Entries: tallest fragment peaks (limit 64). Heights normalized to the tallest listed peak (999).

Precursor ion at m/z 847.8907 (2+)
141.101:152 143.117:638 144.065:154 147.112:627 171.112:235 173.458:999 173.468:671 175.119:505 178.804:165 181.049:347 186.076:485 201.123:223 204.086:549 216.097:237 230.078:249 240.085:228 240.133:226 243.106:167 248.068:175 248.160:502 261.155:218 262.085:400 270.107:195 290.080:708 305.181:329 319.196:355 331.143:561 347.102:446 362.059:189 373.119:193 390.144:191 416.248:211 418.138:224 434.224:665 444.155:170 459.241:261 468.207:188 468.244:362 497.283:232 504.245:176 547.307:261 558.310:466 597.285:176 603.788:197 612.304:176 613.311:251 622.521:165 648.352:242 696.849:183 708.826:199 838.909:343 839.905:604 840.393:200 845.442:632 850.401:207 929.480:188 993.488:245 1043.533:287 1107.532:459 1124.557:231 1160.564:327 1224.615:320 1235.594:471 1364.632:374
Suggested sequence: AVC[Carbamidomethyl]EGANM[Oxidation]PTTIDATK (confidence 99%)
Calculated monoisotopic mass: 1693.7651 Da
Precursor error: +1.0 ppm
Intensity explained: 35%
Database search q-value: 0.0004
Observed mass: 1693.767 Da
Assignments: 143.117 [a2] | 147.112 [y1] | 171.112 [b2] | 243.106 [internal-GAN] | 248.160 [y2] | 319.196 [y3] | 331.143 [b3] | 347.102 [internal-C[Carbamidomethyl]EG] | 390.144 [internal-GANM[Oxidation]] | 418.138 [internal-C[Carbamidomethyl]EGA] | 434.224 [y4] | 547.307 [y5] | 648.352 [y6] | 993.488 [y9] | 1043.533 [y10-CH4SO] | 1107.532 [y10] | 1160.564 [y11-H2O] | 1235.594 [y12] | 1364.632 [y13]

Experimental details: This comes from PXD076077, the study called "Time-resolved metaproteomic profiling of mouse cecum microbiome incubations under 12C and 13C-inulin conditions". Digest: trypsin. MS/MS on Orbitrap Fusion, fragmentation by HCD.